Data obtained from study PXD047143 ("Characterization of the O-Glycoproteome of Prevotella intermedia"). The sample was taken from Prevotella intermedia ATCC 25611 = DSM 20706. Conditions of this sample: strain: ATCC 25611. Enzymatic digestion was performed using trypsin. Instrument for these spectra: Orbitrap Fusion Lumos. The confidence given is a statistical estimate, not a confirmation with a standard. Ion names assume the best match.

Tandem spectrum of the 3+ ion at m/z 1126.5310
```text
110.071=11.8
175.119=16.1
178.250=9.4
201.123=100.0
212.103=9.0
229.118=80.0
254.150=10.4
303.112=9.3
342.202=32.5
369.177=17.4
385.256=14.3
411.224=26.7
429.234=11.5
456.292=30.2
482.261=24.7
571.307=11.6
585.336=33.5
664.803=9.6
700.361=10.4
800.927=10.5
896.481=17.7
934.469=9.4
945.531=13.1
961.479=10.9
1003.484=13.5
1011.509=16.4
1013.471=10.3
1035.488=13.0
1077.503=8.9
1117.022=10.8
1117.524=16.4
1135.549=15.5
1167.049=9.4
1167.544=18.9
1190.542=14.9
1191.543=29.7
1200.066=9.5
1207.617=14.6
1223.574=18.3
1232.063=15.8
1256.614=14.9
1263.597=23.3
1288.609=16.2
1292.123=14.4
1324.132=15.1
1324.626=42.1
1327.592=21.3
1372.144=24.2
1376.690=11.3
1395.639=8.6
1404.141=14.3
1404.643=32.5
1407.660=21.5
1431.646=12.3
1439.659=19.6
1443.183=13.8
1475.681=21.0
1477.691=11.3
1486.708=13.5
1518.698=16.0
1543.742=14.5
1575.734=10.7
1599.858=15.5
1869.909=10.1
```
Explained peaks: 175.119 y1 +R | 385.256 y3 +PL | 456.292 y4 +A | 585.336 y5 +E | 700.361 y6 +D | 1190.542 y10 | 1327.592 y11 +H | 1035.488 y17++ | 1117.022 y18++ +Y | 1167.544 y19++ +T | 1232.063 y20++ +E | 1288.609 y21++ +L | 1324.132 y22++ +A | 1404.141 y23++ +C[Carbamidomethyl] | 1439.659 y24++ +A | 1518.698 y26++ +SA | 229.118 b2 +DI | 342.202 b3 +L | 429.234 b4 +S | 571.307 b6 +AA | 896.481 y8-CH4SO | 1011.509 y9-CH4SO | 1263.597 y11-CH4SO | 1376.690 y12-CH4SO | 1003.484 y17-CH4SO++ | 1200.066 y20-CH4SO++ | 1292.123 y22-CH4SO++ | 1372.144 y23-CH4SO++ | 1395.639 y23-NH3++ | 1407.660 y24-CH4SO++ | 411.224 b4-H2O | 482.261 b5-H2O | 201.123 a2 | 303.112 internal AAC[Carbamidomethyl] | 110.071 H immonium | 1117.524 y18++ M+1 | 1324.626 y22++ M+1 | 1404.643 y23++ M+1
Best hit: DILSAAC[Carbamidomethyl]ALETYHN[Deamidated]YTLLHDDLM[Oxidation]DEAPLR
How sure: highly likely, 90%
Modified residues: carbamidomethylation on C7, deamidation on N14 and oxidation on M23 | Molecular formula: C146H225N37O51S2 | Monoisotopic mass: 3376.5592 Da | Mass error: +3.6 ppm | Intensity explained: 71% | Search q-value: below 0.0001 | Order not shown by the fragments: D1-I2, H13-L18, D20-M23, P27-L28